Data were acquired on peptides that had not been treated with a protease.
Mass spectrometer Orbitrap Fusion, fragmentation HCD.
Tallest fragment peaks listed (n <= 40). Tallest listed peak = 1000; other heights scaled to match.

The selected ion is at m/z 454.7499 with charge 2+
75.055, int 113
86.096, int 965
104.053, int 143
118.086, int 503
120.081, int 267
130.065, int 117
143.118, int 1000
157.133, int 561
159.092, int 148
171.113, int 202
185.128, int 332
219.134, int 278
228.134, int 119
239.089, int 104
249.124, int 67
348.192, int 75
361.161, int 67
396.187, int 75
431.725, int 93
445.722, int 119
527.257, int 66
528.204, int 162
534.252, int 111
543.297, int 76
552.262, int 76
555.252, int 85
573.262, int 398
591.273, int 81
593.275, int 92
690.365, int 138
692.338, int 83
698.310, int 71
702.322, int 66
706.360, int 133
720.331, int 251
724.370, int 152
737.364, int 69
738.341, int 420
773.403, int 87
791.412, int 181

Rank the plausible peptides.
AIIGGMFTV, 99%

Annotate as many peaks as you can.
86.096 -> imm. L/I | 104.053 -> imm. M | 118.086 -> y1 | 120.081 -> imm. F | 143.118 -> int(IG-CO) | 157.133 -> a2 | 171.113 -> int(IG) | 185.128 -> b2 | 219.134 -> y2 | 228.134 -> int(IGG) | 249.124 -> int(FT) | 348.192 -> y3-H2O | 543.297 -> b6 | 593.275 -> y6-H2O | 690.365 -> b7 | 706.360 -> y7-H2O | 724.370 -> y7 | 773.403 -> b8-H2O | 791.412 -> b8

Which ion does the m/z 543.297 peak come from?
At m/z 543.297: b6, corresponding to the first 6 residues (AIIGGM), charge 1+.

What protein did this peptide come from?
Endoplasmic reticulum-Golgi intermediate compartment protein 3 (ERGIC3, Q9Y282), residues 350 to 358.